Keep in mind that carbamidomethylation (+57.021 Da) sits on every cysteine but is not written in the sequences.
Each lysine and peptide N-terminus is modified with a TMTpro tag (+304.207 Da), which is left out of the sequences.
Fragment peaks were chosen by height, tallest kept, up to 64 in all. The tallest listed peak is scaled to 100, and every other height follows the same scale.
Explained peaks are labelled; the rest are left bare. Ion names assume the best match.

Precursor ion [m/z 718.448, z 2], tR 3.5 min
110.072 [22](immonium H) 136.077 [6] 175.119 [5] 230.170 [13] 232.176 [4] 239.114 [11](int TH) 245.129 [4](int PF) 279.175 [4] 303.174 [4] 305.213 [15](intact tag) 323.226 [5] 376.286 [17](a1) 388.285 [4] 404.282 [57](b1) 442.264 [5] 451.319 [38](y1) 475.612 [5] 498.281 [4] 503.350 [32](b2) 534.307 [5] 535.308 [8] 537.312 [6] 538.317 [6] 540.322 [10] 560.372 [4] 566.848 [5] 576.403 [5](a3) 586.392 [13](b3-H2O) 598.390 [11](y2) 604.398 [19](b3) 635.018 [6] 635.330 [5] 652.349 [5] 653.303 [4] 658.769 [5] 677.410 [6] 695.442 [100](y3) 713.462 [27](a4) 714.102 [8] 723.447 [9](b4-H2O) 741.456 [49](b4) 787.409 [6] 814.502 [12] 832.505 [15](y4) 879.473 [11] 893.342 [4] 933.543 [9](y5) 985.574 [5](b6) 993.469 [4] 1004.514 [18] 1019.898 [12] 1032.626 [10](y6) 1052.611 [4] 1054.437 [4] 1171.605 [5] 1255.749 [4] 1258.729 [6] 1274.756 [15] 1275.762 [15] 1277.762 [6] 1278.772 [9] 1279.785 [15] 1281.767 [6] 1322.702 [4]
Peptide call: VVTHPFK (firm)
Formula: C56[13C]14H112N12[15N]4O15 | Matched intensity: 61% | Cleavages seen: 6 of 6 | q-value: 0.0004 | Organism: Homo sapiens | Measured neutral mass: 1434.881 Da | Order not fixed by the main ion series: none

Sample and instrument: Sampled organism(s): Homo sapiens. Recorded for this sample: run type: fraction series; material: spinal cord tissue; extract: high-pH reversed-phase peptide fraction; fraction: 28. Enzyme used for proteolysis: trypsin. Tandem mass spectra were obtained on Orbitrap Astral by means of HCD fragmentation.